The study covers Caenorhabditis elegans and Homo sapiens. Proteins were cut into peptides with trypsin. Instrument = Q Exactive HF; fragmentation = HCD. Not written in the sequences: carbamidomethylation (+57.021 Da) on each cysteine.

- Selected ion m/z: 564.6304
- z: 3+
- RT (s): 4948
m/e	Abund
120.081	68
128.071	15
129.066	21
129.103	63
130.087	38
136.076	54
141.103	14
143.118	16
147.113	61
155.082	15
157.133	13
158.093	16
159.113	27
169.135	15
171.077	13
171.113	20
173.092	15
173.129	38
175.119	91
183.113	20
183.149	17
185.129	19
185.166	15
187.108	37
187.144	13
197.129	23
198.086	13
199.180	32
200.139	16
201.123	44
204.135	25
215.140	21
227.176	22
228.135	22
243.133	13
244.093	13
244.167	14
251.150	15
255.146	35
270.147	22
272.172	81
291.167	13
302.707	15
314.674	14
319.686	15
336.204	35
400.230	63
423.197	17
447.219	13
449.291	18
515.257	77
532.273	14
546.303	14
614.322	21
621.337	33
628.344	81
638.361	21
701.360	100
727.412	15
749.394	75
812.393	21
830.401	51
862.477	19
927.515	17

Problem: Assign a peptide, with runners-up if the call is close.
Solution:
#1 VVHLGDQLESVDQPR	99%

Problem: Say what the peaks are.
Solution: 158.09 -> y1-NH3, 175.12 -> y1, 255.15 -> y2-NH3, 272.17 -> y2, 336.20 -> b3, 400.23 -> y3, 423.20 -> internal HLGD, 449.29 -> b4, 515.26 -> y4, 614.32 -> y5, 621.34 -> b6, 701.36 -> y6, 749.39 -> b7, 812.39 -> y7-H2O, 830.40 -> y7, 862.48 -> b8

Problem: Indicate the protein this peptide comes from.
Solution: Exocyst complex component 5 (sec-10, Q18406, Caenorhabditis elegans), residues 67 to 81.

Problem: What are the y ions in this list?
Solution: y1, y2, y3, y4, y5, y6 and y7.